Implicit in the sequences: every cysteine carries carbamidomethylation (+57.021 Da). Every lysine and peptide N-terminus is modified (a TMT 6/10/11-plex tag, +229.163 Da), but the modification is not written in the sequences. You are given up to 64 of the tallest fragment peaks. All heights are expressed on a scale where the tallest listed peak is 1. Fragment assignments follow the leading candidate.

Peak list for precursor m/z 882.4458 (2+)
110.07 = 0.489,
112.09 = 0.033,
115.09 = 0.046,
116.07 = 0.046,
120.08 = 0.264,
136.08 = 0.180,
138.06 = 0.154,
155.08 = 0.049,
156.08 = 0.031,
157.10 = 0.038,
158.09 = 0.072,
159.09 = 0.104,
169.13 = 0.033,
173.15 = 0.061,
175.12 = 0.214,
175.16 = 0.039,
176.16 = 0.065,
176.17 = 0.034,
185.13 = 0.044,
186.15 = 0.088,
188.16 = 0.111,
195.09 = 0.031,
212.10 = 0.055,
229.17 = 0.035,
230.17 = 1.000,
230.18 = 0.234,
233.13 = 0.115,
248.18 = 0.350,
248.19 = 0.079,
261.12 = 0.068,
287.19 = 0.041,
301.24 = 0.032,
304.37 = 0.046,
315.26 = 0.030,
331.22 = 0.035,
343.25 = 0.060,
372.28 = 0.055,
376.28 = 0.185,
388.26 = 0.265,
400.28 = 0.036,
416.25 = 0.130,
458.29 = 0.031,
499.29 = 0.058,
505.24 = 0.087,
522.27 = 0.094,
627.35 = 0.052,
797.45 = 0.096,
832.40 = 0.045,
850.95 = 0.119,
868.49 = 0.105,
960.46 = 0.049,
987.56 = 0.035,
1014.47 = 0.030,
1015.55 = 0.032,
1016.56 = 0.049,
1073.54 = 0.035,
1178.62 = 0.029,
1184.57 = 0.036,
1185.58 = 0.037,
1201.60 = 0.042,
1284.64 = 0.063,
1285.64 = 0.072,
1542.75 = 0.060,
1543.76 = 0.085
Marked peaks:
175.12	y1
522.27	y4
832.40	y6
960.46	y8
1073.54	y9
1201.60	y10
416.25	b1
158.09	y1-17
505.24	y4-17
1184.57	y10-17
1284.64	y11-64
499.29	b2-64
627.35	b3-64
797.45	b5-64
868.49	b6-64
1015.55	b7-64
1178.62	b8-64
388.26	a1
112.09	Imm-R-17
120.08	Imm-F
136.08	Imm-Y
159.09	Imm-W
230.17	intact tag
1185.58	y10-17 M+1
1285.64	y11-64 M+1
Possible sequences: {"WM(ox)QLGAFYPYSR": "confident"}
Elemental formula: C81[13C]4H119N18[15N]O20S; Precursor error: +3.8 ppm; Cleavages seen: 7 of 11; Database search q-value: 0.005; Organism: Homo sapiens; Precursor neutral mass: 1762.877 Da

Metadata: Derived from Homo sapiens. Experimental condition: run type: fraction series; material: cells; fraction: 8. For digestion, trypsin was used. Tandem mass spectra were obtained on Q Exactive HF by means of HCD fragmentation.